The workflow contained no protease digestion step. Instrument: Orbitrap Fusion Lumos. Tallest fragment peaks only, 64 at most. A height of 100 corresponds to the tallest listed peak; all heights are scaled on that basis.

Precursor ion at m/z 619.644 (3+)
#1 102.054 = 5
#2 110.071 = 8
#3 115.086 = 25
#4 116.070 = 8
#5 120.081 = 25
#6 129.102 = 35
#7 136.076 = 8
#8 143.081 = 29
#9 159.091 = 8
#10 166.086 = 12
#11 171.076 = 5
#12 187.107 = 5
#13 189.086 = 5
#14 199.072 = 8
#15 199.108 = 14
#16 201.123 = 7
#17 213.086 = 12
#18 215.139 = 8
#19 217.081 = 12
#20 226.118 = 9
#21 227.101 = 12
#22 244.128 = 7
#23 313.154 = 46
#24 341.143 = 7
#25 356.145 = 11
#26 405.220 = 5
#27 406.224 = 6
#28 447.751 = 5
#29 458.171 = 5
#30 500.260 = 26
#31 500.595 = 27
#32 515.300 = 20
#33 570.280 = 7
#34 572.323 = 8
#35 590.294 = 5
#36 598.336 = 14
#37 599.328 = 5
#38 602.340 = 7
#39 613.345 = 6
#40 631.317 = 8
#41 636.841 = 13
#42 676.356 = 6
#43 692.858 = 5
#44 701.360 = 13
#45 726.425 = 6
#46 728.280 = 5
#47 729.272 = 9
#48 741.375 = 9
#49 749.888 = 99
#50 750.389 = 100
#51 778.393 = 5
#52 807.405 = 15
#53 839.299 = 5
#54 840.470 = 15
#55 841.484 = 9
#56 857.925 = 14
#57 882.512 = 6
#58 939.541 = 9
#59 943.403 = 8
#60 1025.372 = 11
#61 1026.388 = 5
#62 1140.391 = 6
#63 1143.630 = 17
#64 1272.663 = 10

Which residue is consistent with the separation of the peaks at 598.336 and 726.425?
The difference is 128.089, which corresponds to lysine (K), residue mass 128.095.

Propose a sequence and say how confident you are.
AATDPEEGFVNKYLRF (very strong)

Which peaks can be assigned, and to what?
102.054: imm. E
115.086: a2+
120.081: imm. F
136.076: imm. Y
143.081: b2+
166.086: y1+
189.086: int. TD-CO
199.072: int. TD-H2O
199.108: int. PE-CO
213.086: int. DP
217.081: int. TD
226.118: b3-H2O+
227.101: int. PE
244.128: b3+
341.143: b4-H2O+
356.145: int. PEE
572.323: y9++
598.336: y4+
636.841: y10++
701.360: y11++
726.425: y5+
741.375: y12-NH3++
749.888: y12++
750.389: y12++ isotope
807.405: y13++
840.470: y6+
857.925: y14++
939.541: y7+
1143.630: y9+
1272.663: y10+